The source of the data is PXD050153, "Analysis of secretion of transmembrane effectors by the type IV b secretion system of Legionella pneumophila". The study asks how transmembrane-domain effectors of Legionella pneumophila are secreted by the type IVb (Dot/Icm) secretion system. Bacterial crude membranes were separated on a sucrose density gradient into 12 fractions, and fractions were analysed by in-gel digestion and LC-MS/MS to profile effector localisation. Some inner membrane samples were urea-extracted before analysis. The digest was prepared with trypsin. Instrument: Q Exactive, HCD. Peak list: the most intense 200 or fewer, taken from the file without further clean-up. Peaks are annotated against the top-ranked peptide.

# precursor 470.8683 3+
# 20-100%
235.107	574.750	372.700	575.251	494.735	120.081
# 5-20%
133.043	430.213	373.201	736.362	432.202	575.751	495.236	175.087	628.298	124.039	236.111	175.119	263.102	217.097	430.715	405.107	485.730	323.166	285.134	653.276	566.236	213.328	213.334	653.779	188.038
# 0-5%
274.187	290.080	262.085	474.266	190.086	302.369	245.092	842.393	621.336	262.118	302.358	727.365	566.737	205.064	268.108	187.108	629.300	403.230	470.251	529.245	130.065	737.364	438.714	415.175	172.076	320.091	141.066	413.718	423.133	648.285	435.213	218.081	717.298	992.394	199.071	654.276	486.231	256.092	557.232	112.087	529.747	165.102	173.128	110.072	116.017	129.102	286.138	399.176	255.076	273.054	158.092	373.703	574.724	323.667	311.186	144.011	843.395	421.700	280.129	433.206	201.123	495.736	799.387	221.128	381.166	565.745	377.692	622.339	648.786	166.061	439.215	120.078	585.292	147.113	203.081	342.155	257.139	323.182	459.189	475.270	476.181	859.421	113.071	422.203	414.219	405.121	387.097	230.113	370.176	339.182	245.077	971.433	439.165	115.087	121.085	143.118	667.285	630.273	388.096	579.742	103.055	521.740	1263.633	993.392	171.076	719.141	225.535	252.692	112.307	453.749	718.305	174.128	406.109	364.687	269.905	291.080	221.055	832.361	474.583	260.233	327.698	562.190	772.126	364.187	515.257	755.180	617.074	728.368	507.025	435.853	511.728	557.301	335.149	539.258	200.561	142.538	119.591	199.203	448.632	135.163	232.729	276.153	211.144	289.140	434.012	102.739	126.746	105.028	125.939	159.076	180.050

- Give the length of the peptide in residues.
  11 amino acid residues.

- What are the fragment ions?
  175.12 (y1); 335.15 (y2); 432.20 (y3); 323.17 (y5²⁺); 372.70 (y6²⁺); 859.42 (y7); 430.21 (y7²⁺); 494.74 (y8²⁺); 574.75 (y9²⁺); 648.29 (y10²⁺); 263.10 (b2); 423.13 (b3); 158.09 (y1-NH3); 415.18 (y3-NH3); 628.30 (y5-NH3); 727.37 (y6-NH3); 364.19 (y6-NH3²⁺); 842.39 (y7-NH3); 421.70 (y7-NH3²⁺); 971.43 (y8-NH3); 485.73 (y8-H2O²⁺); 565.75 (y9-H2O²⁺); 566.24 (y9-NH3²⁺); 245.09 (b2-H2O); 405.12 (b3-H2O); 235.11 (a2); 245.08 (internal-ED); 262.09 (internal-C(+57.02)E-CO); 290.08 (internal-C(+57.02)E); 387.10 (internal-C(+57.02)ED-H2O); 405.11 (internal-C(+57.02)ED); 112.09 (imm R-NH3); 120.08 (imm F); 133.04 (imm C(cam)); 121.09 (imm F isotope); 236.11 (a2 isotope); 323.67 (y5²⁺ isotope); 373.20 (y6²⁺ isotope); 373.70 (y6²⁺ 2nd isotope); 406.11 (internal-C(+57.02)ED isotope); 422.20 (y7-NH3²⁺ isotope); 430.72 (y7²⁺ isotope); 433.21 (y3 isotope); 486.23 (y8-H2O²⁺ isotope); 495.24 (y8²⁺ isotope); 495.74 (y8²⁺ 2nd isotope); 566.74 (y9-NH3²⁺ isotope); 575.25 (y9²⁺ isotope); 575.75 (y9²⁺ 2nd isotope); 629.30 (y5-NH3 isotope); 648.79 (y10²⁺ isotope); 728.37 (y6-NH3 isotope); 843.40 (y7-NH3 isotope)

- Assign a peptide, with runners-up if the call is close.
  DFC(+57.02)EDVGRPC(+57.02)R (almost certain)